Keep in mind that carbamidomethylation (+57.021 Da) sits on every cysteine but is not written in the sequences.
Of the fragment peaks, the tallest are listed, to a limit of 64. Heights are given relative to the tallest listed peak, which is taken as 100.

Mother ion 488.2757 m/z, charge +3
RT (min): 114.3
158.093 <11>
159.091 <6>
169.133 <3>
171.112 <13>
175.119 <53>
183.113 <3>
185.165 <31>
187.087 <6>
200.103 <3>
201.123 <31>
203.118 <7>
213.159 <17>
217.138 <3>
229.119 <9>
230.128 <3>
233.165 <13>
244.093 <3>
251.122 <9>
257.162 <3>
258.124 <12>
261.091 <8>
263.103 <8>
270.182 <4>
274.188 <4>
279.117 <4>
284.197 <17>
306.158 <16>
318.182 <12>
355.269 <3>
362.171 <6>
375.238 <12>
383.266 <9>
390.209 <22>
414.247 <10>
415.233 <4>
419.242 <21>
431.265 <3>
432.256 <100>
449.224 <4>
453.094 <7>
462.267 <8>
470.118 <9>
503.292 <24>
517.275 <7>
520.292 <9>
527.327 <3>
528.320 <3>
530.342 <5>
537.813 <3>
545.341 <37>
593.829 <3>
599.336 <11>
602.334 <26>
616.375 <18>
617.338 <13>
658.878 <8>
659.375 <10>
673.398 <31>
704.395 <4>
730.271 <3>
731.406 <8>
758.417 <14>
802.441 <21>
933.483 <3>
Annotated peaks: 432.256 = y4, 175.119 = y1, 545.341 = y5, 673.398 = y7, 185.165 = a2, 201.123 = int TV, 802.441 = y8, 616.375 = y6, 284.197 = b3, 213.159 = b2, 171.112 = int VA, 318.182 = int AVF, 375.238 = y3, 158.093 = y1-NH3, 414.247 = y4-H2O, 383.266 = b4, 251.122 = int FM-CO, 261.091 = int ME, 279.117 = int FM, 415.233 = y4-NH3, 449.224 = int AVFM, 274.188 = y2, 270.182 = int VAV, 527.327 = y5-H2O, 933.483 = y9, 355.269 = a4, 183.113 = int TV-H2O, 257.162 = y2-NH3
Possible sequences:
  IVAVFMEGALGTVR, probability 99%
Modified residues: none | Monoisotopic mass: 1461.8014 Da | Cleavages seen: 12 of 13 | Protein match: Protein-L-isoaspartate O-methyltransferase (pcm-1, Q5LU20) | Residues: 171-184 | Taxon: Ruegeria pomeroyi | Neutral mass: 1461.805 Da | Stretches of unproven order: I1-V2

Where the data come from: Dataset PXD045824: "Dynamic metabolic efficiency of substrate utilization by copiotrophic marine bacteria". Species in the dataset: Alteromonas macleodii and Ruegeria pomeroyi DSS-3. Recorded for this sample: strain: DSS-3; material: cells; medium: acetate. Enzyme: trypsin. MS used: Orbitrap Fusion.